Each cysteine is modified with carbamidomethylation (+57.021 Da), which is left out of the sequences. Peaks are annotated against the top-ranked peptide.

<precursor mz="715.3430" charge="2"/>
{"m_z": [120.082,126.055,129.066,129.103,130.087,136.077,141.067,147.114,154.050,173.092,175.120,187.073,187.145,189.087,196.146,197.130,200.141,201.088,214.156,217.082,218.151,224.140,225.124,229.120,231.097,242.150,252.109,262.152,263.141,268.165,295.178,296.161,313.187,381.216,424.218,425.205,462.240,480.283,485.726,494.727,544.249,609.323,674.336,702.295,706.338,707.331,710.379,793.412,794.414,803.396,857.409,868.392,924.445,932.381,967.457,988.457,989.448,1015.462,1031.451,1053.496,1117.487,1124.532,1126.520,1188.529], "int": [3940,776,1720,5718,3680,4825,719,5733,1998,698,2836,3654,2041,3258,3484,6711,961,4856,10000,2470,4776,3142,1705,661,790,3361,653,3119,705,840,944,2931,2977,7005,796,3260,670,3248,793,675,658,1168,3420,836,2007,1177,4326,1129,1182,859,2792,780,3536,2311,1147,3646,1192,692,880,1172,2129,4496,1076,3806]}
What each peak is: 129.10 = y1-H2O; 130.09 = y1-NH3; 136.08 = imm. Y; 147.11 = y1; 173.09 = int. AE-CO; 200.14 = y2-H2O; 201.09 = int. AE; 214.16 = a2; 218.15 = y2; 224.14 = b2-H2O; 225.12 = b2-NH3; 229.12 = int. EV; 231.10 = int. TE; 242.15 = b2; 263.14 = int. VY; 295.18 = b3-H2O; 296.16 = b3-NH3; 313.19 = b3; 381.22 = y3; 424.22 = b4-H2O; 425.21 = b4-NH3; 480.28 = y4; 485.73 = y8-H2O^2+; 494.73 = y8^2+; 609.32 = y5; 702.30 = b6-H2O; 706.34 = precursor-H2O^2+; 710.38 = y6; 793.41 = y7-CH4SO; 857.41 = y7; 924.45 = y8-CH4SO; 932.38 = b8-H2O; 988.46 = y8; 1031.45 = b9-H2O; 1053.50 = y9-CH4SO; 1117.49 = y9; 1124.53 = y10-CH4SO; 1188.53 = y10
Best match: QLAEMM(ox)TEVYAK - high
Elemental formula: C61H100N14O21S2
Share of listed intensity explained: 68%
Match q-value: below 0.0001
Measured neutral mass: 1428.671 Da

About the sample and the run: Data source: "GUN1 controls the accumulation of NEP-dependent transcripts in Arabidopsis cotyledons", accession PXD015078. Derived from Arabidopsis thaliana. Conditions of this sample: strain: Col-0; genotype: wild type; material: seedlings (cotyledons); treatment: none (no lincomycin); time: 6 days after sowing; extract: soluble protein fraction. Cleaved with trypsin. The measurements were made on Q Exactive.